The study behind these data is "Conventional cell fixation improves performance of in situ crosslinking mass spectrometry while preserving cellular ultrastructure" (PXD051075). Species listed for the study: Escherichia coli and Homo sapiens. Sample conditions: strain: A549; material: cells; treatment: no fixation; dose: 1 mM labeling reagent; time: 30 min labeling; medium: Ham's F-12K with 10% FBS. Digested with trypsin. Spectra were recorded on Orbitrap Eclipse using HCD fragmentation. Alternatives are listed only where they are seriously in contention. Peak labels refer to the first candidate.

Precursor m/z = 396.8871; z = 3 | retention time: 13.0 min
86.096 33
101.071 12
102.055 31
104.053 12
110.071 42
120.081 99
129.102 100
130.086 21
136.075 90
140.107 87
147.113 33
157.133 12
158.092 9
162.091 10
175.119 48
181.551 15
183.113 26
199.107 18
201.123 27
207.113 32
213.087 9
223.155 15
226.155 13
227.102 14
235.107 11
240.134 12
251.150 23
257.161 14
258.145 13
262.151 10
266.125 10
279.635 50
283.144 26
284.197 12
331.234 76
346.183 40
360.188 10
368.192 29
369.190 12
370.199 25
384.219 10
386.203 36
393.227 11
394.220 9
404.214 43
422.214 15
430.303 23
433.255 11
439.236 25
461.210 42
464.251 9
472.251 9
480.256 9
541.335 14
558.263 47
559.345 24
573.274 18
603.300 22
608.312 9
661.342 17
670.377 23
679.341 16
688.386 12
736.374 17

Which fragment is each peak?
y1 147.113
y2 331.234
y3 430.303
y4 559.345
y5 688.386
y6^2 393.227
b4 404.214
y1-H2O 129.102
y1-NH3 130.086
y4-H2O 541.335
y5-H2O 670.377
y6-H2O^2 384.219
b2-NH3 199.107
b4-H2O 386.203
E immonium 102.055

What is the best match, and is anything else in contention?
KSSTPEEVK[Propionyl]K
Posterior probability: 90%

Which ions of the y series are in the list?
y1, y2, y3, y4, y5 and y6.

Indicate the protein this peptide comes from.
Cofilin-1 (CFL1, P23528, Homo sapiens), residues 22 to 31.

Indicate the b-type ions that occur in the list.
b4.

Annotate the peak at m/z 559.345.
The peak at m/z 559.345 is the ion y4, which here means the last 4 residues (EVKK), charge 1+.